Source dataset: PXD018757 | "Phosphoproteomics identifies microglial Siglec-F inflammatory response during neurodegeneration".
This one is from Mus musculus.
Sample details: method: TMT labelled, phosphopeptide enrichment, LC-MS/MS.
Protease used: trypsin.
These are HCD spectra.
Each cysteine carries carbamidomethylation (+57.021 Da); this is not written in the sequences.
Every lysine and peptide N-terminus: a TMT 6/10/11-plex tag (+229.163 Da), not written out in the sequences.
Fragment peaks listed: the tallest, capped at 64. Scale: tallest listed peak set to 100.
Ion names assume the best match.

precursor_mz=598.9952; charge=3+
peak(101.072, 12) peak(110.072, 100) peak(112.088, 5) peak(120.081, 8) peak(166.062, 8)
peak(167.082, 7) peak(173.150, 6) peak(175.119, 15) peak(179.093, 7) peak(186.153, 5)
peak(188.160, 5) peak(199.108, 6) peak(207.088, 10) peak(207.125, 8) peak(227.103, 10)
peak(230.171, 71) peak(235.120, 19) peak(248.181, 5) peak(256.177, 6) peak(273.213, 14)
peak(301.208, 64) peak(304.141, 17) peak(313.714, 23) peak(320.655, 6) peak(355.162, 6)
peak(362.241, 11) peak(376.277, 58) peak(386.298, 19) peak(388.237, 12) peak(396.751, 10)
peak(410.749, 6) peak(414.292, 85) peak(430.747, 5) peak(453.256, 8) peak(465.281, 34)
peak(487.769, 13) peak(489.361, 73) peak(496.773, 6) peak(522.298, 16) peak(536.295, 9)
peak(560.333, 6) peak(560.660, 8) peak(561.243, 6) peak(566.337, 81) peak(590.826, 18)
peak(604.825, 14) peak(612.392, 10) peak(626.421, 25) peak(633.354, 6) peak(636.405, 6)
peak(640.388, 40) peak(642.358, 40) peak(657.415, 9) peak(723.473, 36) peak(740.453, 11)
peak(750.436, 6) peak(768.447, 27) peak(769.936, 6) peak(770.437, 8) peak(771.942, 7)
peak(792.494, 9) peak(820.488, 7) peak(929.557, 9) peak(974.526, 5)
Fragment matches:
y1+ +K	376.277
y2+ +L	489.361
y3+ +H	626.421
y3++	313.714
y4+ +P	723.473
y4++	362.241
b1+ +A	301.208
b2+ +I	414.292
b4+ +PE	640.388
b5+ +Q	768.447
b6++ +H	453.256
y5-H3PO4+	792.494
y5-H3PO4++	396.751
y6-H3PO4+	929.557
y6-H3PO4++	465.281
y9-H3PO4++	642.358
b5-H2O+	750.436
b7-H3PO4+	974.526
b7-H3PO4++	487.769
b8-H3PO4++	536.295
b9-H3PO4++	604.825
a1+	273.213
a2+	386.298
a4+	612.392
a5+	740.453
precursor-H3PO4+++	566.337
int(PE-CO)	199.108
int(PH-CO)	207.125
int(PE)	227.103
int(PH)	235.120
int(PEQ)	355.162
immonium Q	101.072
immonium H	110.072
intact tag	230.171
Interpretation: AIPEQHS(+79.97)PHLK
Certainty: high, 99%
Modified residues: phosphorylation on S7
Formula: C72[13C]8H130N19[15N]2O23P
Precursor error: +2.4 ppm
Cleavages seen: 9 of 10
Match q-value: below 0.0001
Order not fixed by the main ion series: P3-E4